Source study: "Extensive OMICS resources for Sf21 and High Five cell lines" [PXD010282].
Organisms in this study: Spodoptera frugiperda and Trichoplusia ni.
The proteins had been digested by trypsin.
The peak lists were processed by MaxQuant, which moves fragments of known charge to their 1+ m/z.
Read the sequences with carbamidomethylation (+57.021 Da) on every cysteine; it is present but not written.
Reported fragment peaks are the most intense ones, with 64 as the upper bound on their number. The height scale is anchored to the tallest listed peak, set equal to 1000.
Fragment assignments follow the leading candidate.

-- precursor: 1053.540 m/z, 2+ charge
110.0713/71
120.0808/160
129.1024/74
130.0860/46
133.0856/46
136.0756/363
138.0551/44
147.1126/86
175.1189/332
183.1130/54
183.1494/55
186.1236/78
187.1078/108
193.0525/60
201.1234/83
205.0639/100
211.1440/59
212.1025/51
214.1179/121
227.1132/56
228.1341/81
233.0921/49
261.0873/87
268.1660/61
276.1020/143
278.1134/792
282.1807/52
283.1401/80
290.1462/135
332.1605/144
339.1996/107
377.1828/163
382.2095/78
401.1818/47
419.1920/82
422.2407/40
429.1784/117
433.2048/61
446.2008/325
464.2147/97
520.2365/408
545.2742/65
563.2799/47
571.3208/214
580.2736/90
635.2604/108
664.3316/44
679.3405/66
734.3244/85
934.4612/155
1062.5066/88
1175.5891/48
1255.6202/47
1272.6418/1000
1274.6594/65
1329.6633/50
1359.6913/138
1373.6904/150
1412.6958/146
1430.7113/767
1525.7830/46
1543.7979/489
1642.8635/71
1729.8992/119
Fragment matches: y1 (175.12), y2 (290.15), y3 (419.19), y4 (520.24), y5 (635.26), y6 (734.32), y9 (1062.51), y10 (1175.59), y11 (1272.64), y12 (1373.69), y13 (1430.71), y14 (1543.80), y15 (1642.86), y16 (1729.90), b2 (278.11), b3 (377.18), b4 (464.21), b5 (563.28), y3-H2O (401.18), y11-NH3 (1255.62), y13-H2O (1412.70), y14-H2O (1525.78), b2-NH3 (261.09), b4-H2O (446.20), b5-H2O (545.27), int(SI-H2O) (183.11), int(PI-CO) (183.15), int(NV-CO) (186.12), int(VS) (187.11), int(SI) (201.12), int(PI) (211.14), int(NV) (214.12), int(PIQ) (339.20), imm Y (136.08)
Assignment: YNVSVLGTPIQSIVDTEDR
Chance of being right: 0.99
Elemental formula: C91H148N24O33
Backbone bonds with an ion: 15 of 18
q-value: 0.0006
Neutral mass: 2105.065 Da